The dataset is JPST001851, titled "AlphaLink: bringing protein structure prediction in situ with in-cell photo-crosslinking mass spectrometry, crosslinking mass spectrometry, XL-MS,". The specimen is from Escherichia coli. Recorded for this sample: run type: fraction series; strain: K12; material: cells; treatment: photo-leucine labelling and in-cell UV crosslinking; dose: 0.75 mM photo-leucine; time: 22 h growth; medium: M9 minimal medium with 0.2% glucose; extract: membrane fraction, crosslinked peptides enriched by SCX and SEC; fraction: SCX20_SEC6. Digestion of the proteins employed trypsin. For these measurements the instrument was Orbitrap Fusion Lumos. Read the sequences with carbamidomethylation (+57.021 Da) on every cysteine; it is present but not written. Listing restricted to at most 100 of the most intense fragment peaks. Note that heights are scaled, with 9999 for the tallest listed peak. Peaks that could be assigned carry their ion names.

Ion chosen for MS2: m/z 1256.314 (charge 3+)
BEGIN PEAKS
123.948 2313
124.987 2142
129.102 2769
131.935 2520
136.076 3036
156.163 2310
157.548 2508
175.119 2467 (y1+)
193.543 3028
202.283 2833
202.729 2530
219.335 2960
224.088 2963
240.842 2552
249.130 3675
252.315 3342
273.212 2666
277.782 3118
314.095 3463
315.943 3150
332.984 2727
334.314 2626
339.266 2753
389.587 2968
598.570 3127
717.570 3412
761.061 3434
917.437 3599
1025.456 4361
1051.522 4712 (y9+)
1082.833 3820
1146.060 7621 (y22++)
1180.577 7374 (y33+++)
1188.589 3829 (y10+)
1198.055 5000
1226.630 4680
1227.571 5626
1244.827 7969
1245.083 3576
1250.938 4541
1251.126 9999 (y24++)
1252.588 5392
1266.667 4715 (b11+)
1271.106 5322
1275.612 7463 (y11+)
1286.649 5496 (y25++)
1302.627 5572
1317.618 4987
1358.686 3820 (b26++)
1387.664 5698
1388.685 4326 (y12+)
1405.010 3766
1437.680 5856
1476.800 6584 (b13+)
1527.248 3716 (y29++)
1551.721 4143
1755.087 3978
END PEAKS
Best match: VKPFIEHCALAPLPGEGSFAGSILSHDFVEAALMR (90%)
Mods: only the fixed ones
Formula: C171H264N44O48S2
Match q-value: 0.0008
Protein match: Glucans biosynthesis glucosyltransferase H (mdoH, P62518)
Location: 423-457
Taxon: Escherichia coli
Neutral mass: 3765.920 Da